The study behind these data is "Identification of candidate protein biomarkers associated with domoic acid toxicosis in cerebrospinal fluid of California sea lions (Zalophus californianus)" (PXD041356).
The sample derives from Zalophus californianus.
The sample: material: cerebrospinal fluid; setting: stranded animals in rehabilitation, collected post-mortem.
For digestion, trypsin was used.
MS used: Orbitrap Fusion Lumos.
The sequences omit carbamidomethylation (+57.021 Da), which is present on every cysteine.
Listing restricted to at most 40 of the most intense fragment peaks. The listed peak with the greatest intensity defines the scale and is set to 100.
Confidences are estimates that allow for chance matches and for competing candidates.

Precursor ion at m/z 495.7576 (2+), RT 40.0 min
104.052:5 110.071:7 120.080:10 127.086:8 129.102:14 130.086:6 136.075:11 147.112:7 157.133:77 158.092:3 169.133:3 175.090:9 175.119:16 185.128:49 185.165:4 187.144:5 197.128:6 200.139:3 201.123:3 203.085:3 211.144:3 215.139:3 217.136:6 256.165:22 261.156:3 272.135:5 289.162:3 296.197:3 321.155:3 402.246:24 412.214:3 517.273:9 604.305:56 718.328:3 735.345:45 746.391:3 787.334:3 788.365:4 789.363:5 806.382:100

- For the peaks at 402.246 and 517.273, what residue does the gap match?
  gap=115.027; residue=aspartate (D); residue mass=115.027

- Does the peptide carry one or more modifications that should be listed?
  No modifications to list.

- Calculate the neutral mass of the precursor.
  By the relation M = (m/z − 1.00728) × 2, M is 989.501 Da.

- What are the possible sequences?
  ALAMSDLNR
Confidence: near certain, 99%
Also possible: -

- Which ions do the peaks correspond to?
  104.052 is M immonium; 157.133 is a2; 158.092 is y1-NH3; 175.090 is int(AM-CO); 175.119 is y1; 185.128 is b2; 203.085 is int(AM); 256.165 is b3; 272.135 is y2-NH3; 289.162 is y2; 402.246 is y3; 517.273 is y4; 604.305 is y5; 735.345 is y6; 788.365 is y7-H2O; 789.363 is y7-NH3; 806.382 is y7